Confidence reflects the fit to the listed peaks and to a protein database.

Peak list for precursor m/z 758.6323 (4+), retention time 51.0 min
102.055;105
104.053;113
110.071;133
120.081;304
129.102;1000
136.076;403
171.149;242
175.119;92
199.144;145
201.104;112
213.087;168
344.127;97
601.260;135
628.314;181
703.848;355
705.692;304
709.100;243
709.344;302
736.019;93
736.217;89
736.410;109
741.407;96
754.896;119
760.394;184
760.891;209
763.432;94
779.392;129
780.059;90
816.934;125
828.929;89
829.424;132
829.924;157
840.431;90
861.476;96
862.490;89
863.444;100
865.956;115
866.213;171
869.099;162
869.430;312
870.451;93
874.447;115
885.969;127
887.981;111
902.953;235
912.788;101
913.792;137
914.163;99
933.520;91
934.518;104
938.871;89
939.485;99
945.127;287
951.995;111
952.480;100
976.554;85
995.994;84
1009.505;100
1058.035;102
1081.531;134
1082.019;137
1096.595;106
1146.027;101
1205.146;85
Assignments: E immonium (102.06), M immonium (104.05), a2 (171.15), y1 (175.12), b2 (199.14), y12^2 (703.85), y26^4 (709.10), y26^4 isotope (709.34), y13^2 (760.39), y13^2 isotope (760.89), y14^2 (816.93), y24^3 (869.10), y24^3 isotope (869.43), b17^2 (870.45), y15^2 (874.45), y16^2 (902.95), y25^3 (912.79), y26^3 (945.13), y18^2 (995.99), y20^2 (1081.53), y21^2 (1146.03)
Call: VVPMSVKEGNGEGDLLNACVEMLESRVR 90%
PTMs: none
Molecular formula: C126H215N37O43S3
Monoisotopic mass: 3030.4937 Da
Precursor mass error: +2.1 ppm
Explained intensity: 37%
Source protein: GTPase HflX (hflX, B2UPE7)
Location: 356-383
Observed mass: 3030.500 Da
Order not fixed by the main ion series: S5-K7, G9-N10, G11-E12, A18-V27

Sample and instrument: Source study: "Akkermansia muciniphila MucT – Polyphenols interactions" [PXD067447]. The specimen is from Akkermansia muciniphila ATCC BAA-835. Recorded for this sample: strain: MucT (ATCC BAA-835); material: cells; medium: basal medium; treatment: vehicle control; time: 21 h. Digestion was done with trypsin. Mass spectrometer: Orbitrap Exploris 480. Fragmentation method: HCD.